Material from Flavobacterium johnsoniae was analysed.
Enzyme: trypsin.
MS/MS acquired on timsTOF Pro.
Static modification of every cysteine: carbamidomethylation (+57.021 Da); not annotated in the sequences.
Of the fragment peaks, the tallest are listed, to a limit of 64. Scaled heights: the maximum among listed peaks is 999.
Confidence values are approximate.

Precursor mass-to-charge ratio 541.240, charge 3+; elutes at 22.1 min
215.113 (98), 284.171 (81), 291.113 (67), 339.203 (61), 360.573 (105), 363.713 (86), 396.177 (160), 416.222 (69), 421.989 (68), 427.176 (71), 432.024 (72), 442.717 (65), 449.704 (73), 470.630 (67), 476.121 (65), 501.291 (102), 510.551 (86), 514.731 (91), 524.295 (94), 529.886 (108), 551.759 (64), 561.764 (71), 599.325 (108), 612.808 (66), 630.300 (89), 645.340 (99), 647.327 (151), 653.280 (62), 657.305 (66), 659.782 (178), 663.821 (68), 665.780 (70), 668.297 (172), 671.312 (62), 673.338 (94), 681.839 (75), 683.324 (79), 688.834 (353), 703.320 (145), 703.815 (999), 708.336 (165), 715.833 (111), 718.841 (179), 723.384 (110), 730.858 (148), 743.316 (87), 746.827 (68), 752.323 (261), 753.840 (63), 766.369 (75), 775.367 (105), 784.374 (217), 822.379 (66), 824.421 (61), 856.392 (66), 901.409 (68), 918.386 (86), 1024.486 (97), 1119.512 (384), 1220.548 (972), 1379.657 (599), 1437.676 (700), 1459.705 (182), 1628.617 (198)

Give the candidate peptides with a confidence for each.
TNADTGFMHESFHK, probability 99%

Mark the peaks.
284.171 y2
647.327 y5
784.374 y6
1119.512 y9
1220.548 y10
668.297 y11²⁺
703.815 y12²⁺
630.300 y5-NH3
766.369 y6-H2O
449.704 y7-NH3²⁺
659.782 y11-NH3²⁺
752.323 y13-NH3²⁺